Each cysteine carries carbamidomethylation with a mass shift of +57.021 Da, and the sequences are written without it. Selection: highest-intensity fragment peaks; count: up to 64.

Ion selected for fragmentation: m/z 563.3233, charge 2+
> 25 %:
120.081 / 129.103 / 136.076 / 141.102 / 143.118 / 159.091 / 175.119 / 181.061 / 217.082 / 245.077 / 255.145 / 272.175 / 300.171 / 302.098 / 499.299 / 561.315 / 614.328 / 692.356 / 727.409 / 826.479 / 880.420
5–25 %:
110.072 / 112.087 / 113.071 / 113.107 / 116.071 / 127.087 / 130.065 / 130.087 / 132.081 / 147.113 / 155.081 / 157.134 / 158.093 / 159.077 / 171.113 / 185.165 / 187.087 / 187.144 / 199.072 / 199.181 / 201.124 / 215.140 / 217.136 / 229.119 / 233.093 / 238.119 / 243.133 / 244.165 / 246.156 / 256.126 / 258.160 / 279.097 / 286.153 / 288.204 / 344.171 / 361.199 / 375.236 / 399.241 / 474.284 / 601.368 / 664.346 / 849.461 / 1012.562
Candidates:
1. IWVLDGGLPR | very high, 99%
Modified residues: none; Precursor mass error: -1.9 ppm; Share of listed intensity explained: 35%; Cleavages seen: 7 of 9
Peak assignments: 112.087 is imm R-NH3; 158.093 is y1-NH3+; 159.091 is imm W; 175.119 is y1+; 255.145 is y2-NH3+; 272.175 is y2+; 300.171 is b2+; 399.241 is b3+; 499.299 is y5+; 614.328 is y6+; 727.409 is y7+; 826.479 is y8+; 1012.562 is y9+

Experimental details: Digestion of the proteins employed trypsin. Spectrometer: Q Exactive.